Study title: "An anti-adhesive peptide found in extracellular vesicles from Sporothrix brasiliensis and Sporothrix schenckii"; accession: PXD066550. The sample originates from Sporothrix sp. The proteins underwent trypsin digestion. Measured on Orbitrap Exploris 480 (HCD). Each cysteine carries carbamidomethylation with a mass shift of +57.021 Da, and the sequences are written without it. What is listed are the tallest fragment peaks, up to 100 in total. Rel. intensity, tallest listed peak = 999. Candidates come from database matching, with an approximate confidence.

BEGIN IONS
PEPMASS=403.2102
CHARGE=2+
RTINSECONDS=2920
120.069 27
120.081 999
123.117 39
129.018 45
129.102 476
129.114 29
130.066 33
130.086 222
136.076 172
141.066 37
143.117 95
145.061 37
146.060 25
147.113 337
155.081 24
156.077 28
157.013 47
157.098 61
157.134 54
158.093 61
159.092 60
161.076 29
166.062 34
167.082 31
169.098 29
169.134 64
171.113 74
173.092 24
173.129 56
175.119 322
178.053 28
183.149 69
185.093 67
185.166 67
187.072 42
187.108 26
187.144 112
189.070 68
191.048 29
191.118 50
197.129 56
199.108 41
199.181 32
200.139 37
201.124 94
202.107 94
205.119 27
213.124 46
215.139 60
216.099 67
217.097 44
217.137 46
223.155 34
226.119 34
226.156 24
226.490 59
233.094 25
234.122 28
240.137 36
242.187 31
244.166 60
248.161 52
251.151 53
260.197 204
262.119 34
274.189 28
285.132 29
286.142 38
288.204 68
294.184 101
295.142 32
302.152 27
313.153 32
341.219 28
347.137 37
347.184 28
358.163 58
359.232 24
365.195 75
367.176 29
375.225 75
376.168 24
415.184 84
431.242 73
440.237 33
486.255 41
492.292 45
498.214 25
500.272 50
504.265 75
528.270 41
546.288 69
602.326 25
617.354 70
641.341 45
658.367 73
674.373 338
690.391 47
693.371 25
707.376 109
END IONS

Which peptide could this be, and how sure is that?
MGLEDLK (99%)

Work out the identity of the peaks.
129.102: y1-H2O, 130.086: y1-NH3, 147.113: y1, 161.076: a2, 189.070: b2, 242.187: y2-H2O, 260.197: y2, 302.152: b3, 375.225: y3, 486.255: y4-H2O, 504.265: y4, 617.354: y5, 674.373: y6

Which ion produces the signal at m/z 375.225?
mz=375.225; ion=y3; description=the last 3 residues (DLK), charge 1+

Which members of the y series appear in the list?
y1, y2, y3, y4, y5 and y6.

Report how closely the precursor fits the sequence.
That is an error of +0.9 ppm, since the calculated m/z is 403.2098.